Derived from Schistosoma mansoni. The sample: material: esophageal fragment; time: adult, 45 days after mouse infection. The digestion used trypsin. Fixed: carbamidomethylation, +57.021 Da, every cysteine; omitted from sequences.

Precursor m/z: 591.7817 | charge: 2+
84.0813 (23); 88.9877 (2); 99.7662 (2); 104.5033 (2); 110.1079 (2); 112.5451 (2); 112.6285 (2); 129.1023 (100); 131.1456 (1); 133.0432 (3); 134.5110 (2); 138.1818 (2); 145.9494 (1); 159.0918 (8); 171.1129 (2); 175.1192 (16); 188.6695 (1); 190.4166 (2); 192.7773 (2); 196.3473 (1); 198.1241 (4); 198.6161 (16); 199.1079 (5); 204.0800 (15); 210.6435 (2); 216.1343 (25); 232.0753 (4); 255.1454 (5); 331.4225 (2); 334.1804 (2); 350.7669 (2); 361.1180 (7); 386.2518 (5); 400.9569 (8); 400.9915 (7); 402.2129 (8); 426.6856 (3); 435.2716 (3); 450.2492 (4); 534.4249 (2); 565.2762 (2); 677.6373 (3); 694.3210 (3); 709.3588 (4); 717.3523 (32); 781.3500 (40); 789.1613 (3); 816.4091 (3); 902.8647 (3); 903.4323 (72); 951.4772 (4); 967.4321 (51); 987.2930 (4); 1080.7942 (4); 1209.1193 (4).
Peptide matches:
- SKWSEDM(ox)KR (secure)
Formula: C49H79N15O17S | Precursor mass error: -0.9 ppm | Share of listed intensity explained: 56% | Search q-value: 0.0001 | Protein match: Putative heat shock protein (G4V8X9) | Observed mass: 1181.549 Da | Order not fixed by the main ion series: S1-K2, M7-K8
Fragment annotation: y_1 = 175.12; y_3 = 450.25; y_4 = 565.28; y_5 = 694.32; y_6 = 781.35; y_7 = 967.43; b_2 = 216.13; b_3 = 402.21; y_3-CH4SO = 386.25; y_6-CH4SO = 717.35; y_7-CH4SO = 903.43; b_2-H2O = 198.12; b_2-NH3 = 199.11; imm K-NH3 = 84.08; imm W = 159.09